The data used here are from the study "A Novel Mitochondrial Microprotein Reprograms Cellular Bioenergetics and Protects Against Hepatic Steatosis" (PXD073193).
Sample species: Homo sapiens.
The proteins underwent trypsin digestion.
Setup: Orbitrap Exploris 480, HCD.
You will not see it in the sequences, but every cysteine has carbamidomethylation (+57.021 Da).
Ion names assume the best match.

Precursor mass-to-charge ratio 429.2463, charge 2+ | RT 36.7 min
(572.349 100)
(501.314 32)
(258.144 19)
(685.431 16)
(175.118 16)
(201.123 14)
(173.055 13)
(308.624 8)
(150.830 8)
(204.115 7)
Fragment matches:
m/z 175.118: y1 +R
m/z 501.314: y5
m/z 572.349: y6 +A
m/z 685.431: y7 +L
m/z 173.055: b2 +DG
m/z 258.144: a3
Possible peptides:
* DGLALGVGR (prob. 0.99)
Mods: none | Formula: C36H64N12O12 | Precursor error: +1.6 ppm | Intensity explained: 84% | Protein match: Kin of IRRE-like protein 3 (KIRREL3, Q8IZU9) | Position in protein: 83-91 | Measured neutral mass: 856.478 Da